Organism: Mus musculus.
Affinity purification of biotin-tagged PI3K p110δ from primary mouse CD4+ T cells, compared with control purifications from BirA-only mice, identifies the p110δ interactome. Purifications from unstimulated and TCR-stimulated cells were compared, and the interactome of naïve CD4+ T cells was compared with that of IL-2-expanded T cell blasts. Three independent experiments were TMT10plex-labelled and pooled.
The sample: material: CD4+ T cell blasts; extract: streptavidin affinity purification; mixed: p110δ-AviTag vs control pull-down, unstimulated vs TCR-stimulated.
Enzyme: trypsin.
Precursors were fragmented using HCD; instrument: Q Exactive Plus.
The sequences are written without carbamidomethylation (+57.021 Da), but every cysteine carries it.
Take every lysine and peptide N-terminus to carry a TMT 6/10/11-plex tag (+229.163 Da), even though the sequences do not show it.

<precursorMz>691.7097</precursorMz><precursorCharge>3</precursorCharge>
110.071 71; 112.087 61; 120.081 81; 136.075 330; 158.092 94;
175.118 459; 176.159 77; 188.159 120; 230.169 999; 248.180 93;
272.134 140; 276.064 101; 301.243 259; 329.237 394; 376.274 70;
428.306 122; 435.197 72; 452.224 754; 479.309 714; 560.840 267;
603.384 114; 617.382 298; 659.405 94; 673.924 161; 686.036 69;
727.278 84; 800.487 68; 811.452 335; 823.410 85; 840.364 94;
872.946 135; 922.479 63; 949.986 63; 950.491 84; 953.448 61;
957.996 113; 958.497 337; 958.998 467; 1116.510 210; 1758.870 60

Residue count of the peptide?
The peptide is 13 residues long.

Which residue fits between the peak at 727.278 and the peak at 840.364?
Subtraction gives 113.086, which matches the residue mass of leucine or isoleucine (L/I) (113.084).

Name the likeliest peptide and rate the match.
1. VVGKDYLLCDYNR	confident, 99%

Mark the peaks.
immonium R-NH3: 112.087
immonium Y: 136.075
y1-NH3: 158.092
y1: 175.118
tag ion: 230.169
y2-NH3: 272.134
internal CD: 276.064
a1: 301.243
b1: 329.237
b2: 428.306
y3-NH3: 435.197
y3: 452.224
b5 2+: 479.309
b6 2+: 560.840
b7 2+: 617.382
b8 2+: 673.924
precursor-NH3 3+: 686.036
y5: 727.278
b10 2+: 811.452
y11 2+: 823.410
y6: 840.364
y12 2+: 872.946
y7: 953.448
y8: 1116.510

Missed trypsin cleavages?
Yes; the enzyme missed 1, after K4.

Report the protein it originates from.
F-actin-capping protein subunit beta (Capzb, P47757), residues 54 to 66 (shared; other genes: 1).

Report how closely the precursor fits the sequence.
Taking 691.7116 as the calculated m/z, the error equals -2.8 ppm.